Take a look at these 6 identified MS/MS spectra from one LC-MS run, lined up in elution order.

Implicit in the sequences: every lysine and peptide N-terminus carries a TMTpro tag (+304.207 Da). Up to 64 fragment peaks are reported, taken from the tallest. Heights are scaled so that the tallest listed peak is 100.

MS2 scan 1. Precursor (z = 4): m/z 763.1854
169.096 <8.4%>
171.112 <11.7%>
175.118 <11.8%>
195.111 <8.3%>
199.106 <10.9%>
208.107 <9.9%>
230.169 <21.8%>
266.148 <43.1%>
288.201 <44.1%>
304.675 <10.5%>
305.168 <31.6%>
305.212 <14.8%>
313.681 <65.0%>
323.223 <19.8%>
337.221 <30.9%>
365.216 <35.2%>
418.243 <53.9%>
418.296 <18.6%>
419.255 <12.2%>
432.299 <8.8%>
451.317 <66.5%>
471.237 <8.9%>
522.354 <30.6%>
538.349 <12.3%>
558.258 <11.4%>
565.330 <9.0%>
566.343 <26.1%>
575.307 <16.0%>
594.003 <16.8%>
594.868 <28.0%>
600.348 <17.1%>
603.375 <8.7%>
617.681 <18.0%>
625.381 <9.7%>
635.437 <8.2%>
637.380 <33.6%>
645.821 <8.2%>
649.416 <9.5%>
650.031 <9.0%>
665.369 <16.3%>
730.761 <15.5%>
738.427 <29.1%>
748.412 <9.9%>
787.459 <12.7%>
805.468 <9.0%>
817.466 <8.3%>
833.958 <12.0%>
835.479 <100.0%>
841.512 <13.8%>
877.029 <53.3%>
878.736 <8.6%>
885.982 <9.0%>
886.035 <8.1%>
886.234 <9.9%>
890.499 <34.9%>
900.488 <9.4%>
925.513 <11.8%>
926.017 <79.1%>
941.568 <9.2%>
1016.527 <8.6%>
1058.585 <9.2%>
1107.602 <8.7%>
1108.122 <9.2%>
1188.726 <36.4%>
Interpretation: KRPES(+79.97)PPSVLAPPAVPTADK
Probability: 98%
Calculated mass: 3048.7195 Da
Share of listed intensity explained: 59%
Residues the ladder does not order: K1-V9, P13-A14
Explained peaks:
169.096 <8.4%> [internal AP]
171.112 <11.7%> [internal AV]
175.118 <11.8%> [unassigned]
195.111 <8.3%> [internal PP]
199.106 <10.9%> [internal PT]
208.107 <9.9%> [unassigned]
230.169 <21.8%> [unassigned]
266.148 <43.1%> [internal APP]
288.201 <44.1%> [unassigned]
304.675 <10.5%> [unassigned]
305.168 <31.6%> [unassigned]
305.212 <14.8%> [intact tag]
313.681 <65.0%> [unassigned]
323.223 <19.8%> [unassigned]
337.221 <30.9%> [unassigned]
365.216 <35.2%> [internal PPAV]
418.243 <53.9%> [y5++]
418.296 <18.6%> [unassigned]
419.255 <12.2%> [unassigned]
432.299 <8.8%> [unassigned]
451.317 <66.5%> [y1]
471.237 <8.9%> [unassigned]
522.354 <30.6%> [unassigned]
538.349 <12.3%> [unassigned]
558.258 <11.4%> [unassigned]
565.330 <9.0%> [internal PPSVLA]
566.343 <26.1%> [y2]
575.307 <16.0%> [unassigned]
594.003 <16.8%> [b10+++]
594.868 <28.0%> [b5-H3PO4++]
600.348 <17.1%> [y9++]
603.375 <8.7%> [unassigned]
617.681 <18.0%> [b11+++]
625.381 <9.7%> [unassigned]
635.437 <8.2%> [unassigned]
637.380 <33.6%> [y3]
645.821 <8.2%> [unassigned]
649.416 <9.5%> [unassigned]
650.031 <9.0%> [b12+++]
665.369 <16.3%> [unassigned]
730.761 <15.5%> [unassigned]
738.427 <29.1%> [y4]
748.412 <9.9%> [unassigned]
787.459 <12.7%> [unassigned]
805.468 <9.0%> [unassigned]
817.466 <8.3%> [y5-H2O]
833.958 <12.0%> [b9++]
835.479 <100.0%> [y5]
841.512 <13.8%> [b10-H3PO4++]
877.029 <53.3%> [b11-H3PO4++]
878.736 <8.6%> [unassigned]
885.982 <9.0%> [unassigned]
886.035 <8.1%> [unassigned]
886.234 <9.9%> [unassigned]
890.499 <34.9%> [b10++]
900.488 <9.4%> [unassigned]
925.513 <11.8%> [unassigned]
926.017 <79.1%> [b11++]
941.568 <9.2%> [unassigned]
1016.527 <8.6%> [unassigned]
1058.585 <9.2%> [b14++]
1107.602 <8.7%> [unassigned]
1108.122 <9.2%> [b15++]
1188.726 <36.4%> [b5-H3PO4]

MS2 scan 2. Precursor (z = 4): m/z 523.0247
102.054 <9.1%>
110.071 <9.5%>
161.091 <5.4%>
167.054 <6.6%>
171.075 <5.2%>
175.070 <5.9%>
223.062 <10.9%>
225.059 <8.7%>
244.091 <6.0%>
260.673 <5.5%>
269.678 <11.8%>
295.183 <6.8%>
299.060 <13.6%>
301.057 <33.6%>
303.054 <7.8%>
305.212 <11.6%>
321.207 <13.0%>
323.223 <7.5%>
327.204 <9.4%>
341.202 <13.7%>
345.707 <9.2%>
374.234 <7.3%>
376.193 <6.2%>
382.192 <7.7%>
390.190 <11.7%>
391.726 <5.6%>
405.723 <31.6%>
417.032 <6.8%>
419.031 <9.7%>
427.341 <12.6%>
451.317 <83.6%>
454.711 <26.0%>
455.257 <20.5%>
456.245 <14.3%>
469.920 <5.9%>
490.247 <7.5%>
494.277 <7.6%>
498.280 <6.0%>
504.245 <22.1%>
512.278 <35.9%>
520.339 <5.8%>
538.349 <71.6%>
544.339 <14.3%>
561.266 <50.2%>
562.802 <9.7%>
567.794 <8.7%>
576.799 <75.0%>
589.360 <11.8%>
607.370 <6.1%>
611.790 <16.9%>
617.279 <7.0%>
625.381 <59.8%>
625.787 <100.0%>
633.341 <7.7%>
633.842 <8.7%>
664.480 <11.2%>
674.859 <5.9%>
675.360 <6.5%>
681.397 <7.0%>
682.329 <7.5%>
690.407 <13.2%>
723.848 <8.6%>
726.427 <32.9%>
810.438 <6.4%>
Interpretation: S(+79.97)LGHEVNELTSSK
Probability: 98%
Calculated mass: 2088.0749 Da
Share of listed intensity explained: 72%
Residues the ladder does not order: S1-H4
Explained peaks:
102.054 <9.1%> [Imm-E]
110.071 <9.5%> [Imm-H]
161.091 <5.4%> [unassigned]
167.054 <6.6%> [unassigned]
171.075 <5.2%> [unassigned]
175.070 <5.9%> [internal SS]
223.062 <10.9%> [unassigned]
225.059 <8.7%> [unassigned]
244.091 <6.0%> [internal NE]
260.673 <5.5%> [y2-H2O++]
269.678 <11.8%> [y2++]
295.183 <6.8%> [unassigned]
299.060 <13.6%> [unassigned]
301.057 <33.6%> [unassigned]
303.054 <7.8%> [unassigned]
305.212 <11.6%> [intact tag]
321.207 <13.0%> [unassigned]
323.223 <7.5%> [unassigned]
327.204 <9.4%> [unassigned]
341.202 <13.7%> [b4-H3PO4++]
345.707 <9.2%> [unassigned]
374.234 <7.3%> [unassigned]
376.193 <6.2%> [unassigned]
382.192 <7.7%> [unassigned]
390.190 <11.7%> [b4++]
391.726 <5.6%> [unassigned]
405.723 <31.6%> [b5-H3PO4++]
417.032 <6.8%> [unassigned]
419.031 <9.7%> [unassigned]
427.341 <12.6%> [unassigned]
451.317 <83.6%> [y1]
454.711 <26.0%> [b5++]
455.257 <20.5%> [b6-H3PO4++]
456.245 <14.3%> [internal VNEL]
469.920 <5.9%> [unassigned]
490.247 <7.5%> [unassigned]
494.277 <7.6%> [unassigned]
498.280 <6.0%> [unassigned]
504.245 <22.1%> [b6++]
512.278 <35.9%> [b7-H3PO4++]
520.339 <5.8%> [y2-H2O]
538.349 <71.6%> [y2]
544.339 <14.3%> [b3-H3PO4]
561.266 <50.2%> [b7++]
562.802 <9.7%> [unassigned]
567.794 <8.7%> [unassigned]
576.799 <75.0%> [b8-H3PO4++]
589.360 <11.8%> [unassigned]
607.370 <6.1%> [y3-H2O]
611.790 <16.9%> [unassigned]
617.279 <7.0%> [b8-NH3++]
625.381 <59.8%> [y3]
625.787 <100.0%> [b8++]
633.341 <7.7%> [b9-H3PO4++]
633.842 <8.7%> [b9-H3PO4++ isotope]
664.480 <11.2%> [unassigned]
674.859 <5.9%> [unassigned]
675.360 <6.5%> [unassigned]
681.397 <7.0%> [b4-H3PO4]
682.329 <7.5%> [b9++]
690.407 <13.2%> [unassigned]
723.848 <8.6%> [b10-H2O++]
726.427 <32.9%> [y4]
810.438 <6.4%> [b5-H3PO4]

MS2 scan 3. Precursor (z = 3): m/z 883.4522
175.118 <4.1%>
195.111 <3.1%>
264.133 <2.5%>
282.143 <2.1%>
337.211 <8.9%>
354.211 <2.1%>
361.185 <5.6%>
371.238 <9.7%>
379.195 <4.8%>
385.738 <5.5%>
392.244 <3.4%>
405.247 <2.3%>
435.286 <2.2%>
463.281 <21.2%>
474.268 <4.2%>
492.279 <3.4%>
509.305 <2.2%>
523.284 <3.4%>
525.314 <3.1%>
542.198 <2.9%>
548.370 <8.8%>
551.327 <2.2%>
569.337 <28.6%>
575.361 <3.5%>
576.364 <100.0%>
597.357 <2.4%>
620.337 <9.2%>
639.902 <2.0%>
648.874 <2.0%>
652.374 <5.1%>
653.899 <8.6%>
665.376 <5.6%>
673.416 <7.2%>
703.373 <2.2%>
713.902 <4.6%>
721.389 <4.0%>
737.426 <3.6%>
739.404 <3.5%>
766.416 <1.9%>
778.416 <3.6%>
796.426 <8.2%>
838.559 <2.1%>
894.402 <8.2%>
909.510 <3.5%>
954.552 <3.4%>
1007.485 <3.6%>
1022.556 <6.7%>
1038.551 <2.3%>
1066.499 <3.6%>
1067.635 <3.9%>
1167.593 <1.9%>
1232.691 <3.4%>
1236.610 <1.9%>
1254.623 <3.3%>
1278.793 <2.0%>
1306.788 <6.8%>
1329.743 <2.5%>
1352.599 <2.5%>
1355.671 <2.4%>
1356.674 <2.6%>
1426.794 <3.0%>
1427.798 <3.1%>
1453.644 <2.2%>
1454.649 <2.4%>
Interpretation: SALPPPSLQTSEELGST(+79.97)PTPVR
Probability: 95%
Calculated mass: 2647.3431 Da
Share of listed intensity explained: 71%
Residues the ladder does not order: P5-S7, S11-E13, G15-T17, P18-T19, P20-V21
Explained peaks:
175.118 <4.1%> [y1]
195.111 <3.1%> [internal PP]
264.133 <2.5%> [internal PPS-H2O]
282.143 <2.1%> [internal PPS]
337.211 <8.9%> [unassigned]
354.211 <2.1%> [y3-NH3]
361.185 <5.6%> [unassigned]
371.238 <9.7%> [y3]
379.195 <4.8%> [internal PPPS]
385.738 <5.5%> [unassigned]
392.244 <3.4%> [b1]
405.247 <2.3%> [internal LPPP]
435.286 <2.2%> [a2]
463.281 <21.2%> [b2]
474.268 <4.2%> [unassigned]
492.279 <3.4%> [internal PPPSL]
509.305 <2.2%> [unassigned]
523.284 <3.4%> [internal PPSLQ]
525.314 <3.1%> [unassigned]
542.198 <2.9%> [unassigned]
548.370 <8.8%> [a3]
551.327 <2.2%> [y5-H2O]
569.337 <28.6%> [y5]
575.361 <3.5%> [unassigned]
576.364 <100.0%> [b3]
597.357 <2.4%> [unassigned]
620.337 <9.2%> [internal PPPSLQ]
639.902 <2.0%> [unassigned]
648.874 <2.0%> [unassigned]
652.374 <5.1%> [y6-H3PO4]
653.899 <8.6%> [unassigned]
665.376 <5.6%> [unassigned]
673.416 <7.2%> [b4]
703.373 <2.2%> [unassigned]
713.902 <4.6%> [unassigned]
721.389 <4.0%> [unassigned]
737.426 <3.6%> [unassigned]
739.404 <3.5%> [y7-H3PO4]
766.416 <1.9%> [unassigned]
778.416 <3.6%> [unassigned]
796.426 <8.2%> [y8-H3PO4]
838.559 <2.1%> [unassigned]
894.402 <8.2%> [y8]
909.510 <3.5%> [y9-H3PO4]
954.552 <3.4%> [b7]
1007.485 <3.6%> [y9]
1022.556 <6.7%> [unassigned]
1038.551 <2.3%> [y10-H3PO4]
1066.499 <3.6%> [unassigned]
1067.635 <3.9%> [b8]
1167.593 <1.9%> [y11-H3PO4]
1232.691 <3.4%> [unassigned]
1236.610 <1.9%> [unassigned]
1254.623 <3.3%> [y12-H3PO4]
1278.793 <2.0%> [unassigned]
1306.788 <6.8%> [unassigned]
1329.743 <2.5%> [unassigned]
1352.599 <2.5%> [y12]
1355.671 <2.4%> [y13-H3PO4]
1356.674 <2.6%> [y13-H3PO4 isotope]
1426.794 <3.0%> [unassigned]
1427.798 <3.1%> [unassigned]
1453.644 <2.2%> [y13]
1454.649 <2.4%> [y13 isotope]

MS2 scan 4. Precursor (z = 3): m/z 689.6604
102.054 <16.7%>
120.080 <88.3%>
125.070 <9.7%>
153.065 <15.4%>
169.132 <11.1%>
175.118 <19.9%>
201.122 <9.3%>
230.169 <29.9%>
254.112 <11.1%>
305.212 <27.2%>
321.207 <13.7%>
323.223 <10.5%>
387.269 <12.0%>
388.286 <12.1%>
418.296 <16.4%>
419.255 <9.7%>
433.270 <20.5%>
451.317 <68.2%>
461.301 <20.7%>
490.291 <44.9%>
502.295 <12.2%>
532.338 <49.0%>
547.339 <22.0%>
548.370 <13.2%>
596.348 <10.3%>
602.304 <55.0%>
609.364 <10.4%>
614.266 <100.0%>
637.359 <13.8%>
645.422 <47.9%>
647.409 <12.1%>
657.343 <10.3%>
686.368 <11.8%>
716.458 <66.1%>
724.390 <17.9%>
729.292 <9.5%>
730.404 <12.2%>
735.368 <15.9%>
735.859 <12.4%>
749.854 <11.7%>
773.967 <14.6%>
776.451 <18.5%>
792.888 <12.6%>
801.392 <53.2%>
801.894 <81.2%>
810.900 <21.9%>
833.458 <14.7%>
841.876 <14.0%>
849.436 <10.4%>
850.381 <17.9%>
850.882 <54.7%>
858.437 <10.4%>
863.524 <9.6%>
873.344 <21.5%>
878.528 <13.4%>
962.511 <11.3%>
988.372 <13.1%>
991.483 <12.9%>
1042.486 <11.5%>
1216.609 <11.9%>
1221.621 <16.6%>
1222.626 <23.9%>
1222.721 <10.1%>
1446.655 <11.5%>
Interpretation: NLIAFSEDGSDPY(+79.97)VR
Probability: 99%
Calculated mass: 2065.9682 Da
Share of listed intensity explained: 32%
Residues the ladder does not order: S6-E7, G9-S10, P12-V14
Explained peaks:
102.054 <16.7%> [Imm-E]
120.080 <88.3%> [Imm-F]
125.070 <9.7%> [unassigned]
153.065 <15.4%> [unassigned]
169.132 <11.1%> [unassigned]
175.118 <19.9%> [y1]
201.122 <9.3%> [unassigned]
230.169 <29.9%> [unassigned]
254.112 <11.1%> [unassigned]
305.212 <27.2%> [intact tag]
321.207 <13.7%> [unassigned]
323.223 <10.5%> [unassigned]
387.269 <12.0%> [unassigned]
388.286 <12.1%> [unassigned]
418.296 <16.4%> [unassigned]
419.255 <9.7%> [b1]
433.270 <20.5%> [unassigned]
451.317 <68.2%> [unassigned]
461.301 <20.7%> [unassigned]
490.291 <44.9%> [unassigned]
502.295 <12.2%> [unassigned]
532.338 <49.0%> [b2]
547.339 <22.0%> [unassigned]
548.370 <13.2%> [unassigned]
596.348 <10.3%> [unassigned]
602.304 <55.0%> [unassigned]
609.364 <10.4%> [unassigned]
614.266 <100.0%> [y4]
637.359 <13.8%> [unassigned]
645.422 <47.9%> [b3]
647.409 <12.1%> [unassigned]
657.343 <10.3%> [unassigned]
686.368 <11.8%> [unassigned]
716.458 <66.1%> [b4]
724.390 <17.9%> [unassigned]
729.292 <9.5%> [y5]
730.404 <12.2%> [unassigned]
735.368 <15.9%> [unassigned]
735.859 <12.4%> [unassigned]
749.854 <11.7%> [unassigned]
773.967 <14.6%> [unassigned]
776.451 <18.5%> [unassigned]
792.888 <12.6%> [unassigned]
801.392 <53.2%> [unassigned]
801.894 <81.2%> [unassigned]
810.900 <21.9%> [unassigned]
833.458 <14.7%> [unassigned]
841.876 <14.0%> [unassigned]
849.436 <10.4%> [unassigned]
850.381 <17.9%> [unassigned]
850.882 <54.7%> [unassigned]
858.437 <10.4%> [unassigned]
863.524 <9.6%> [b5]
873.344 <21.5%> [y7]
878.528 <13.4%> [unassigned]
962.511 <11.3%> [unassigned]
988.372 <13.1%> [y8]
991.483 <12.9%> [unassigned]
1042.486 <11.5%> [unassigned]
1216.609 <11.9%> [unassigned]
1221.621 <16.6%> [unassigned]
1222.626 <23.9%> [unassigned]
1222.721 <10.1%> [unassigned]
1446.655 <11.5%> [unassigned]

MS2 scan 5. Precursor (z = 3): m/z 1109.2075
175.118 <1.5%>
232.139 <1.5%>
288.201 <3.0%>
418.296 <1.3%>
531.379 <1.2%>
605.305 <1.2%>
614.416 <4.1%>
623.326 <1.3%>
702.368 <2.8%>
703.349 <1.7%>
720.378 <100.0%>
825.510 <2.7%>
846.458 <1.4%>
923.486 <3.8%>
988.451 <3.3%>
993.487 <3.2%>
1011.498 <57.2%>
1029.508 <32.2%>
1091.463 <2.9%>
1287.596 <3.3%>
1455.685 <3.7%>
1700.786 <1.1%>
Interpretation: LLT(+79.97)PNPGYGTQVGTSPAPTTPTEEEDLR
Probability: 90%
Calculated mass: 3324.6087 Da
Share of listed intensity explained: 12%
Residues the ladder does not order: T3-N5, P6-V12, G13-S15, P16-A17, P18-T20, P21-D26
Explained peaks:
175.118 <1.5%> [y1]
232.139 <1.5%> [unassigned]
288.201 <3.0%> [y2]
418.296 <1.3%> [b1]
531.379 <1.2%> [b2]
605.305 <1.2%> [unassigned]
614.416 <4.1%> [b3-H3PO4]
623.326 <1.3%> [unassigned]
702.368 <2.8%> [unassigned]
703.349 <1.7%> [unassigned]
720.378 <100.0%> [unassigned]
825.510 <2.7%> [b5-H3PO4]
846.458 <1.4%> [unassigned]
923.486 <3.8%> [b5]
988.451 <3.3%> [y8]
993.487 <3.2%> [unassigned]
1011.498 <57.2%> [unassigned]
1029.508 <32.2%> [unassigned]
1091.463 <2.9%> [unassigned]
1287.596 <3.3%> [y11]
1455.685 <3.7%> [y13]
1700.786 <1.1%> [y16]

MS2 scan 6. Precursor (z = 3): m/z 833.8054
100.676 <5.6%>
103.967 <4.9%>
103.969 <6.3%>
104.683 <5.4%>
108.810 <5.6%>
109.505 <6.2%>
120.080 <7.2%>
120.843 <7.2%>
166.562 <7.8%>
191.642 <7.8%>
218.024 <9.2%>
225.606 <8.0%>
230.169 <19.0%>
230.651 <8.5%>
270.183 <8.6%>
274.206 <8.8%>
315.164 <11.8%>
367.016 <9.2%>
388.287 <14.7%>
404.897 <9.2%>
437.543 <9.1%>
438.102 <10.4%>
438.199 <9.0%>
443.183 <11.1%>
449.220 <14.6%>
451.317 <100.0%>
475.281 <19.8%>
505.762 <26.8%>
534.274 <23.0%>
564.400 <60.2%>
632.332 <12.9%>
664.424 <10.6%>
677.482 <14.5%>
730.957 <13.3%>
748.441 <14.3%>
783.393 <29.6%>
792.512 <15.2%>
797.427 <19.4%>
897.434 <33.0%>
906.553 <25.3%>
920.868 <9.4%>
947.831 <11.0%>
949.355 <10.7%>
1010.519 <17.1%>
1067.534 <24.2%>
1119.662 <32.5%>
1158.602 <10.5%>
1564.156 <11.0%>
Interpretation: TS(+79.97)PINLGLTVNVNDLLK
Probability: 90%
Other contenders: T(+79.97)SPINLGLTVNVNDLLK (5%)
These differ only in where the modification sits.
Calculated mass: 2498.4006 Da
Share of listed intensity explained: 51%
Residues the ladder does not order: T1-I4, L8-V10, N11-V12
Explained peaks for the first candidate:
100.676 <5.6%> [unassigned]
103.967 <4.9%> [unassigned]
103.969 <6.3%> [unassigned]
104.683 <5.4%> [unassigned]
108.810 <5.6%> [unassigned]
109.505 <6.2%> [unassigned]
120.080 <7.2%> [unassigned]
120.843 <7.2%> [unassigned]
166.562 <7.8%> [unassigned]
191.642 <7.8%> [unassigned]
218.024 <9.2%> [unassigned]
225.606 <8.0%> [unassigned]
230.169 <19.0%> [unassigned]
230.651 <8.5%> [unassigned]
270.183 <8.6%> [unassigned]
274.206 <8.8%> [unassigned]
315.164 <11.8%> [internal TVN]
367.016 <9.2%> [unassigned]
388.287 <14.7%> [unassigned]
404.897 <9.2%> [unassigned]
437.543 <9.1%> [unassigned]
438.102 <10.4%> [unassigned]
438.199 <9.0%> [unassigned]
443.183 <11.1%> [internal NVND]
449.220 <14.6%> [unassigned]
451.317 <100.0%> [y1]
475.281 <19.8%> [b2-H3PO4]
505.762 <26.8%> [unassigned]
534.274 <23.0%> [unassigned]
564.400 <60.2%> [y2]
632.332 <12.9%> [unassigned]
664.424 <10.6%> [unassigned]
677.482 <14.5%> [y3]
730.957 <13.3%> [unassigned]
748.441 <14.3%> [unassigned]
783.393 <29.6%> [b4]
792.512 <15.2%> [y4]
797.427 <19.4%> [unassigned]
897.434 <33.0%> [b5]
906.553 <25.3%> [y5]
920.868 <9.4%> [unassigned]
947.831 <11.0%> [unassigned]
949.355 <10.7%> [unassigned]
1010.519 <17.1%> [b6]
1067.534 <24.2%> [b7]
1119.662 <32.5%> [y7]
1158.602 <10.5%> [unassigned]
1564.156 <11.0%> [unassigned]

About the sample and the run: Sample details: fraction: 7. The peptides result from digestion with trypsin. These are HCD spectra.